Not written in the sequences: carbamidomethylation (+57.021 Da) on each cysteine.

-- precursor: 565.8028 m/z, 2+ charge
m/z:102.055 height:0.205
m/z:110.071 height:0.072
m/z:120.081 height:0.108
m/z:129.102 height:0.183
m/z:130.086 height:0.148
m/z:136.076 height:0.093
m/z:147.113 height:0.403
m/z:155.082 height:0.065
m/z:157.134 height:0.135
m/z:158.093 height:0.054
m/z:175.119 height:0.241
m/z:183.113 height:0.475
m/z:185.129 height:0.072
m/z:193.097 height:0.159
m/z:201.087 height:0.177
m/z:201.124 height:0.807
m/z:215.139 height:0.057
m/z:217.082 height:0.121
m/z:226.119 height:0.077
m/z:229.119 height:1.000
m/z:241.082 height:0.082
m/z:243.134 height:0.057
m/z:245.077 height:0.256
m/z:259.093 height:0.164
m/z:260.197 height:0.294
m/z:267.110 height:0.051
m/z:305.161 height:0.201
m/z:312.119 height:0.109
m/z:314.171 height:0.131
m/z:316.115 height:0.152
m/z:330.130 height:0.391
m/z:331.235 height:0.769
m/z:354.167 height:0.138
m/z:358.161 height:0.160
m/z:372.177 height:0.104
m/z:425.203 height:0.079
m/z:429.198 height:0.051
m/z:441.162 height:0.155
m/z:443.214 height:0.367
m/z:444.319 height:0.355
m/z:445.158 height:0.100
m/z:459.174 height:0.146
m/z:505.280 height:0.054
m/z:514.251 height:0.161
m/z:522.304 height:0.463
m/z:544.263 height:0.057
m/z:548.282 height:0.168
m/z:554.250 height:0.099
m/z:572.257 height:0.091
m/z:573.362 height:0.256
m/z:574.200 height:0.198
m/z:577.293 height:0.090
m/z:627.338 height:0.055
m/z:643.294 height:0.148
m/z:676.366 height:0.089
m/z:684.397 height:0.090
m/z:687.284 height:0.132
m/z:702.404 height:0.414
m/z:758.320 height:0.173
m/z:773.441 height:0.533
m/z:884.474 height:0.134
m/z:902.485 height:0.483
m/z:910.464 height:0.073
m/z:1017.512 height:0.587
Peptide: LDEAEQ(+0.98)IALK, probability 70% / LDEAEQ(+0.98)LALK, probability 30%
Explained peaks (best match):
ion	m/z
immonium E	102.055
y1-H2O	129.102
y1-NH3	130.086
y1	147.113
internal IA-CO	157.134
internal IA	185.129
internal EA	201.087
a2	201.124
internal Q(+0.98)I-CO	215.139
internal DE-CO	217.082
b2	229.119
internal EQ(+0.98)-H2O	241.082
internal Q(+0.98)I	243.134
internal DE	245.077
internal EQ(+0.98)	259.093
y2	260.197
internal EAE-H2O	312.119
internal Q(+0.98)IA	314.171
internal DEA	316.115
internal EAE	330.130
y3	331.235
internal EQ(+0.98)I-H2O	354.167
b3	358.161
internal EQ(+0.98)I	372.177
b4	429.198
internal AEQ(+0.98)I	443.214
y4	444.319
internal DEAE	445.158
internal EAEQ(+0.98)	459.174
y5	573.362
y6-H2O	684.397
b6	687.284
y6	702.404
y7	773.441
y8-H2O	884.474
y8	902.485
y9	1017.512

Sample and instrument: The specimen is from Homo sapiens. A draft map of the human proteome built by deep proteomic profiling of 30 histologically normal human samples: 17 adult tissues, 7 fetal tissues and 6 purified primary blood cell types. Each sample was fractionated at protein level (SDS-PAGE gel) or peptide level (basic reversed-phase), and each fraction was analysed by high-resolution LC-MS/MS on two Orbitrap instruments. Conditions of this sample: clinical group: histologically normal; time: adult; material: esophagus; extract: basic reversed-phase peptide fractionation; method: basic reversed-phase fractionation, LTQ Orbitrap Velos; fraction: 07. The digest was prepared with trypsin. Peptide fragmentation: HCD.